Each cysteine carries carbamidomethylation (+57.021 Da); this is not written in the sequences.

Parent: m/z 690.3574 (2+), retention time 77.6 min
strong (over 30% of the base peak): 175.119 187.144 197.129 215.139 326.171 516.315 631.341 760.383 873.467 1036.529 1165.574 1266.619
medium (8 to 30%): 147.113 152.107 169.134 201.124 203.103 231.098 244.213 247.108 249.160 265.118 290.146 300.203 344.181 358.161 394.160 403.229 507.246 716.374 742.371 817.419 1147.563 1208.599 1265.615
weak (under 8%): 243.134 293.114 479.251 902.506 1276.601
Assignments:
175.119  y(1)+
290.146  y(2)+
403.229  y(3)+
516.315  y(4)+
631.341  y(5)+
760.383  y(6)+
873.467  y(7)+
1036.529  y(8)+
1165.574  y(9)+
1266.619  y(10)+
215.139  b(2)+
344.181  b(3)+
507.246  b(4)+
742.371  y(6)-H2O+
1147.563  y(9)-H2O+
197.129  b(2)-H2O+
326.171  b(3)-H2O+
187.144  a(2)+
479.251  a(4)+
203.103  int(TE-CO)
231.098  int(TE)
243.134  int(LE)
265.118  int(EY-CO)
293.114  int(EY)
358.161  int(LED)
394.160  int(TEY)
Assignment: LTEYLEDLLDR
Match confidence: near certain, 99%
Monoisotopic mass: 1378.6980 Da
Error: +1.6 ppm
Explained intensity: 85%
Protein match: Guanine nucleotide exchange factor (EHI_072110, C4M614)
Species: Entamoeba histolytica
Order not shown by the fragments: none

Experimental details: Species of origin: Entamoeba histolytica HM-1:IMSS. Sample details: strain: HM-1:IMSS; material: trophozoites; genotype: HA-EhRacM overexpression; treatment: DSP crosslinking; medium: BIS medium; extract: anti-HA co-immunoprecipitation eluate. Cleaved with trypsin. Recorded on Orbitrap Fusion Lumos.